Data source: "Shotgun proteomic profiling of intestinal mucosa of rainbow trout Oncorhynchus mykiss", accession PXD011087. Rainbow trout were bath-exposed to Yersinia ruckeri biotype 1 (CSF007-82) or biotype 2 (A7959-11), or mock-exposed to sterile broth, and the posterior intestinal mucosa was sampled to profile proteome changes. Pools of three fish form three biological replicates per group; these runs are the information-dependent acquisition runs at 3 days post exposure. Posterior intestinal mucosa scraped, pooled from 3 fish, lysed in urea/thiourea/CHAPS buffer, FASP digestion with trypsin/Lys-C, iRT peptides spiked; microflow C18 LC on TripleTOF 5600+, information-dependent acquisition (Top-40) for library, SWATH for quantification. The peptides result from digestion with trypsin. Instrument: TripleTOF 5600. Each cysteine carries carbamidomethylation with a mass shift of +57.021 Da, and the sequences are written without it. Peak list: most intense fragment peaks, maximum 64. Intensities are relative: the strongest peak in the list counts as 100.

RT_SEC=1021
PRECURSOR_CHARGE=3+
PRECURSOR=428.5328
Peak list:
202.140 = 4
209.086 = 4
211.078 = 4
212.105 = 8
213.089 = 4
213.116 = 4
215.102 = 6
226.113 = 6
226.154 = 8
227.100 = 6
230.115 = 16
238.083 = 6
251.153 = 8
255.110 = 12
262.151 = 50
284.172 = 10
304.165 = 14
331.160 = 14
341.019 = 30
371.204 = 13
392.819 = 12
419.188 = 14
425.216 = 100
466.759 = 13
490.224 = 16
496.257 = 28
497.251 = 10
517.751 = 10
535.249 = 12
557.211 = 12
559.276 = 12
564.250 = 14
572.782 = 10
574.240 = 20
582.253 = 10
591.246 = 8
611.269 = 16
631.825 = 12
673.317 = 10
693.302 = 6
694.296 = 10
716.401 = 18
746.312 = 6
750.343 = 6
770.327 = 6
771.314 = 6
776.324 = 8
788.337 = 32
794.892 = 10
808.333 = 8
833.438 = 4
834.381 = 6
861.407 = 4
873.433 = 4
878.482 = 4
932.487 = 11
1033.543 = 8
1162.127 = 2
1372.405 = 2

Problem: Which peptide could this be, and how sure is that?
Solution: DVKDTNDAYSR (99%)

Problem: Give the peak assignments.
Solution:
- 215.102: b2
- 262.151: y2
- 425.216: y3
- 496.257: y4
- 535.249: y9(2+)
- 559.276: b5
- 611.269: y5
- 673.317: b6
- 770.327: b7-H2O
- 771.314: b7-NH3
- 788.337: b7

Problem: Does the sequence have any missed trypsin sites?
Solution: No cut occurred after K3, so the count is 1.